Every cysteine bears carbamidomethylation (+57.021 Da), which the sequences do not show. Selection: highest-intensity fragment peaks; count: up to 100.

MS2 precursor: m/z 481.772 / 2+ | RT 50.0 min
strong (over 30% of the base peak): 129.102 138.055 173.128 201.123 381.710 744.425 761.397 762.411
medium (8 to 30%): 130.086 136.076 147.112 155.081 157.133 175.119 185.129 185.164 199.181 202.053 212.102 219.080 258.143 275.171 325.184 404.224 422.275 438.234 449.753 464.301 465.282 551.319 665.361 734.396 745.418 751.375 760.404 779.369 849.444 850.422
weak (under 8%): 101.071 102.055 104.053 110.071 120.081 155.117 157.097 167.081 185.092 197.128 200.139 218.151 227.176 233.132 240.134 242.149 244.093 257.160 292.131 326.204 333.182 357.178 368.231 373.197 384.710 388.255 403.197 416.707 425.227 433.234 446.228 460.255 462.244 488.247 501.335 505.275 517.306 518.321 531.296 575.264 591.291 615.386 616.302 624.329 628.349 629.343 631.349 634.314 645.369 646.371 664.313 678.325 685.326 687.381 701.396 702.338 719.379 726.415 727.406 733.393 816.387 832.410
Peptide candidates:
- ISPNIYQK | 0.99
PTMs: none
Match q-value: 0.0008
Measured neutral mass: 961.529 Da
Order not fixed by the main ion series: none
Assigned peaks: {"101.071": "immonium Q", "129.102": "y1-H2O", "130.086": "y1-NH3", "136.076": "immonium Y", "147.112": "y1", "157.097": "int. SP-CO", "167.081": "int. SP-H2O", "173.128": "a2", "185.092": "int. SP", "201.123": "b2", "212.102": "int. PN", "257.160": "y2-H2O", "258.143": "y2-NH3", "275.171": "y2", "292.131": "int. YQ", "325.184": "int. PNI", "333.182": "y5^2", "373.197": "y6-NH3^2", "381.710": "y6^2", "425.227": "y7^2", "438.234": "y3", "488.247": "int. PNIY", "551.319": "y4", "665.361": "y5", "762.411": "y6", "849.444": "y7"}

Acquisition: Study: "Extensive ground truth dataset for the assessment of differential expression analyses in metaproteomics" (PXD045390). The proteins had been digested by trypsin. Fragmentation by HCD; spectra measured on Orbitrap Exploris 480.